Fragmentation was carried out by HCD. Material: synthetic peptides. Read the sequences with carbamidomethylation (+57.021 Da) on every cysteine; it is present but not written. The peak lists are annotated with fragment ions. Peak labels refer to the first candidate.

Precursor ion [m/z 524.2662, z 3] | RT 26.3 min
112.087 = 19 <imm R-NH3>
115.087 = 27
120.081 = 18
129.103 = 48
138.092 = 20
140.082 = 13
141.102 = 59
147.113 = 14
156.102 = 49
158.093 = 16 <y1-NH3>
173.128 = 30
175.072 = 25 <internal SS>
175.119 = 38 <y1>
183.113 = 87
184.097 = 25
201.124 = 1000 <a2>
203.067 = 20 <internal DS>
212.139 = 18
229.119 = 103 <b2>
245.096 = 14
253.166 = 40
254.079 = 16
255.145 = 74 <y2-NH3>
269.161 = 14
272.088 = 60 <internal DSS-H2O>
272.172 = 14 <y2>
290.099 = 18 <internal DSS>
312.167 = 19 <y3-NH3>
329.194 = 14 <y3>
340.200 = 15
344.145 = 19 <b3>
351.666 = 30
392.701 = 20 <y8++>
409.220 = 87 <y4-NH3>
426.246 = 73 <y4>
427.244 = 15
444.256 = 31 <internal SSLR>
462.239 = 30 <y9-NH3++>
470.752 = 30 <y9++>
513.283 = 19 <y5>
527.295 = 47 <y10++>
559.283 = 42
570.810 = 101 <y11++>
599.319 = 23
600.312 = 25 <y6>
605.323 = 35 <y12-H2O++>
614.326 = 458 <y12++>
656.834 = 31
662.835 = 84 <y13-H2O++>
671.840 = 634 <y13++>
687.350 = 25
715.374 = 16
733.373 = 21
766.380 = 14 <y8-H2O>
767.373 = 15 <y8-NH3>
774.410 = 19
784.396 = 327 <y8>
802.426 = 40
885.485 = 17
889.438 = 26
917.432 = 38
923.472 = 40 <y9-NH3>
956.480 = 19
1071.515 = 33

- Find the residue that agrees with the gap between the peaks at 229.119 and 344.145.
  Subtraction gives 115.026, which matches the residue mass of aspartate (D) (115.027).

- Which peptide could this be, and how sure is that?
  DLDSSLRPSSSPGPR, 0.99

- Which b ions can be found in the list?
  b2 and b3.

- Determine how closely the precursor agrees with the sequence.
  Theoretical m/z 524.2655; mass error +1.3 ppm.

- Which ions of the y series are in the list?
  y1, y2, y3, y4, y5, y6, y8, y9, y10, y11, y12 and y13.